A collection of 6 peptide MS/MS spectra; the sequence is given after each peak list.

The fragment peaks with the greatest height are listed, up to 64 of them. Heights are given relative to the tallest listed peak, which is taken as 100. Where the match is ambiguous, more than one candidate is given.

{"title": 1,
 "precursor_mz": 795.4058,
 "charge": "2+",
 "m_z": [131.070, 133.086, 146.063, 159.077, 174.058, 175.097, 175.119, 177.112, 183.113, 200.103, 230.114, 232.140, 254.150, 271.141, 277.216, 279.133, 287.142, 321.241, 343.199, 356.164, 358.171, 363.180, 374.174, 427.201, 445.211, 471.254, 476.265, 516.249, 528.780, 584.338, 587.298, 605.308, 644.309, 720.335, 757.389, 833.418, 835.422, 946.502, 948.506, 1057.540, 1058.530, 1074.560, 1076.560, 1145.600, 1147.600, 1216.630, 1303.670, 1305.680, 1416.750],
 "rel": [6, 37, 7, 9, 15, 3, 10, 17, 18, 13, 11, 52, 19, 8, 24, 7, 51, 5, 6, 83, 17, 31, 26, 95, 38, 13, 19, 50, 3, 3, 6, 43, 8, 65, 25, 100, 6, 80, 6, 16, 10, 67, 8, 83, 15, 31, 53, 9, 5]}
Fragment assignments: y1 +R = 175.119, y2 +G = 232.140, y3 +M = 363.180, y4 +L = 476.265, y5 +E = 605.308, y6 +D = 720.335, y7 +L = 833.418, y8 +L = 946.502, y9 +Q = 1074.560, y10 +A = 1145.600, y11 +A = 1216.630, y12 +S = 1303.670, y13 +I = 1416.750, b1 +[Acetyl]-M = 174.058, b2 +I = 287.142, b3 +S = 374.174, b4 +A = 445.211, b5 +A = 516.249, b6 +Q = 644.309, b7 +L = 757.389, y5-H2O = 587.298, y9-NH3 = 1057.540, y9-H2O^2+ = 528.780, b3-H2O = 356.164, b4-H2O = 427.201, a1 = 146.063, internal SA = 159.077, internal AQ = 200.103, internal SAA = 230.114, internal AAQ = 271.141, internal ISAA = 343.199, internal SAAQ = 358.171
Leading candidate: [Acetyl]-MISAAQLLDELMGR
Assignment confidence: very high, 99%
Matched intensity: 85% | Species: Mus musculus | Precursor neutral mass: 1588.797 Da | Order not fixed by the main ion series: none

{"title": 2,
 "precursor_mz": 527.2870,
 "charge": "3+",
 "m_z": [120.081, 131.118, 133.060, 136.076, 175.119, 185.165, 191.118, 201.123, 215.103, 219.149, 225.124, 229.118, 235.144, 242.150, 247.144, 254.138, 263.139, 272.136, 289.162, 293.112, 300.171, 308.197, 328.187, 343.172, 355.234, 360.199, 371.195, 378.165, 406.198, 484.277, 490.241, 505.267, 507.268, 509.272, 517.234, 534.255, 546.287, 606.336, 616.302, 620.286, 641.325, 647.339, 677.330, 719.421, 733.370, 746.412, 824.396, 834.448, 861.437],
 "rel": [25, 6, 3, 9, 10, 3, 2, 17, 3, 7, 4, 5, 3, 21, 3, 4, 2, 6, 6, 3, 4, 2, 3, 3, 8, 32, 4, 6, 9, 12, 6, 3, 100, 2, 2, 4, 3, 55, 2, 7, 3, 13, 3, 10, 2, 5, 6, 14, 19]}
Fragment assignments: y1 +R = 175.119, y2 +N = 289.162, y3 +A = 360.199, y4 +F = 507.268, y4^2+ = 254.138, y5 +V = 606.336, y6 +I = 719.421, y7 +D = 834.448, b2 +LQ = 242.150, b3 +L = 355.234, b4 +E = 484.277, b5 +Y = 647.339, b6 +V = 746.412, b7 +D = 861.437, y2-NH3 = 272.136, y3-NH3 = 343.172, y4-NH3 = 490.241, b2-NH3 = 225.124, internal DI-CO = 201.123, internal VD = 215.103, internal VF-CO = 219.149, internal DI = 229.118, internal YV-CO = 235.144, internal VF = 247.144, internal YV = 263.139, internal EY = 293.112, internal VDI = 328.187, internal QLE = 371.195, internal YVD = 378.165, internal LEY = 406.198, internal LEYV = 505.267, internal QLEY = 534.255, imm F = 120.081, imm Y = 136.076
Leading candidate: LQLEYVDIVFANR
Assignment confidence: very high, 99%
Matched intensity: 90% | Species: Mus musculus | Precursor neutral mass: 1578.839 Da | Order not fixed by the main ion series: L1-Q2

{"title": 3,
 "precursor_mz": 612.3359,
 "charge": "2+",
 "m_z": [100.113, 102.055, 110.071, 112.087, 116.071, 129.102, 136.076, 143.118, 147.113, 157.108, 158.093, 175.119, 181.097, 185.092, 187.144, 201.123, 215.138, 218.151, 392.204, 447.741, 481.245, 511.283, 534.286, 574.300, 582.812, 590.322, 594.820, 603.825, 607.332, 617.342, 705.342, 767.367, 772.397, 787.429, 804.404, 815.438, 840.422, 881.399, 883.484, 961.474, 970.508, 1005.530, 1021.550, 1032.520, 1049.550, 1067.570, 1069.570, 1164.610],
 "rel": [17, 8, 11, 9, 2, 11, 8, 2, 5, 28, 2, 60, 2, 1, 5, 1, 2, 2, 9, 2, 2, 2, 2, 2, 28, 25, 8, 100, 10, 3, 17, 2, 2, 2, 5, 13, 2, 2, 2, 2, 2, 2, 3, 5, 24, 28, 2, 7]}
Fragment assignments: y1 +R = 175.119, y5 = 607.332, y7 +YL = 883.484, y8 +S = 970.508, y9 +P = 1067.570, y9^2+ = 534.286, b5 = 617.342, b7 +PT = 815.438, b9 +PH = 1049.550, y1-H2O = 157.108, y1-NH3 = 158.093, y3-NH3 = 392.204, b8-H2O^2+ = 447.741, b9-NH3 = 1032.520, parent-NH3^2+ = 603.825, internal PS = 185.092, imm H = 110.071, imm R-NH3 = 112.087, imm Y = 136.076
Leading candidate: RPSYLPTPHR
Assignment confidence: very high, 99%
Matched intensity: 64% | Species: Mus musculus | Precursor neutral mass: 1222.657 Da | Order not fixed by the main ion series: Y4-L5, P6-T7, P8-H9

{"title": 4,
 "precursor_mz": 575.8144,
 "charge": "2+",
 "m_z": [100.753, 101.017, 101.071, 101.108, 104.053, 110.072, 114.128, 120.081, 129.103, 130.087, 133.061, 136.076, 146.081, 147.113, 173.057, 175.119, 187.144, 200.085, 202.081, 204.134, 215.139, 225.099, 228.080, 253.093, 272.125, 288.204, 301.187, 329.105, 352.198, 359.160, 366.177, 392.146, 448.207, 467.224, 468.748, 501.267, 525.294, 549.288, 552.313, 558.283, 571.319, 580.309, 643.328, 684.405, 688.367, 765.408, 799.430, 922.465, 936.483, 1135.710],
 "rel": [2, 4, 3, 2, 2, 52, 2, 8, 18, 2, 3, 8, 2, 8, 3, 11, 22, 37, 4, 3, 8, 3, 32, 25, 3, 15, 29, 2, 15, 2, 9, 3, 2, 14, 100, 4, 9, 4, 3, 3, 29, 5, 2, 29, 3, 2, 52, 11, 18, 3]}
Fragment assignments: y1 +R = 175.119, y2 +I = 288.204, y5 +GPE = 571.319, y6 +I = 684.405, y7 +D = 799.430, y8 +H = 936.483, y8^2+ = 468.748, y9^2+ +L = 525.294, b2 +TL = 215.139, b3 +H = 352.198, b4 +D = 467.224, b5 +I = 580.309, a2 = 187.144, a5 = 552.313, internal HD-CO = 225.099, internal HD = 253.093, internal LHD = 366.177, imm H = 110.072
Leading candidate: TLHDIGPEIR
Assignment confidence: very high, 99%
Matched intensity: 66% | Precursor neutral mass: 1149.614 Da | Order not fixed by the main ion series: G6-E8

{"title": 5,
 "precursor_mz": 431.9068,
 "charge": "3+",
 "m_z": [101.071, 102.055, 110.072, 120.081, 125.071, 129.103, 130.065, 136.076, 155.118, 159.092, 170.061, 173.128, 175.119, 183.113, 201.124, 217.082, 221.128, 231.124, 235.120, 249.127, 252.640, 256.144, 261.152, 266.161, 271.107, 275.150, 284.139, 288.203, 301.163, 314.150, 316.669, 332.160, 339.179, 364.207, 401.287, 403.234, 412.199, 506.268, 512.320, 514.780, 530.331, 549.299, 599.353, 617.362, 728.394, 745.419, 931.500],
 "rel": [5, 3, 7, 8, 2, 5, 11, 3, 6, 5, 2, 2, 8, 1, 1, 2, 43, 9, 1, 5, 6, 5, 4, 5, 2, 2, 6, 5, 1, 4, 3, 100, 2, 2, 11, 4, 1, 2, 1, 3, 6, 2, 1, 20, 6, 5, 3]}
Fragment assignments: y1 +R = 175.119, y2 +L = 288.203, y3 +L = 401.287, y4 +E = 530.331, y5 +S = 617.362, y6 +Q = 745.419, y7 +W = 931.500, y8^2+ +P = 514.780, b2 +KH = 266.161, b4 +PW = 549.299, b4^2+ = 275.150, b5^2+ +Q = 339.179, y4-H2O = 512.320, y5-H2O = 599.353, y6-NH3 = 728.394, y6-H2O^2+ = 364.207, y8-NH3^2+ = 506.268, b2-NH3^2+ = 125.071, internal PWQ = 412.199, imm Q = 101.071, imm E = 102.055, imm H = 110.072, imm W = 159.092
Leading candidate: KHPWQSELLR
Assignment confidence: very high, 99%
Matched intensity: 31% | Species: Mus musculus | Precursor neutral mass: 1292.699 Da | Order not fixed by the main ion series: K1-H2

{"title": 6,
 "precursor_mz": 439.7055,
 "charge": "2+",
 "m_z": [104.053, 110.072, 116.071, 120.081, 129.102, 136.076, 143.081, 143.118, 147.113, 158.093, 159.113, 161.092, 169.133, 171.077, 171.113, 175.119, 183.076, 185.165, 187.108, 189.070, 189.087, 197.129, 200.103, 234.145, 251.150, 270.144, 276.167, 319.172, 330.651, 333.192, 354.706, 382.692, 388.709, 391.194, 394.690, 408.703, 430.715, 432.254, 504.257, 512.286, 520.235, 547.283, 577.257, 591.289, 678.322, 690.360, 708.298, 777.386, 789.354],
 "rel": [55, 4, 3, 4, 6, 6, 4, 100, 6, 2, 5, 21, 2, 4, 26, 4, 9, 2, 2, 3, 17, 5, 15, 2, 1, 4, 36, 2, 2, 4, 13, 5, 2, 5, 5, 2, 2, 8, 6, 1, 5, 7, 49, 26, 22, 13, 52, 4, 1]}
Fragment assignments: y1 +R = 175.119, y2 +T = 276.167, y3 +D = 391.194, y4 +E = 520.235, y5 +G = 577.257, y6 +M = 708.298, b2 +GI = 171.113, y1-NH3 = 158.093, a2 = 143.118, internal MG = 189.070, imm M = 104.053
Leading candidate: GIMGEDTR
Assignment confidence: very high, 99%
Matched intensity: 58% | Species: Mus musculus | Precursor neutral mass: 877.396 Da | Order not fixed by the main ion series: G1-I2

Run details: Source organism: Mus musculus. Proteolysis: trypsin. Instrument: Q Exactive.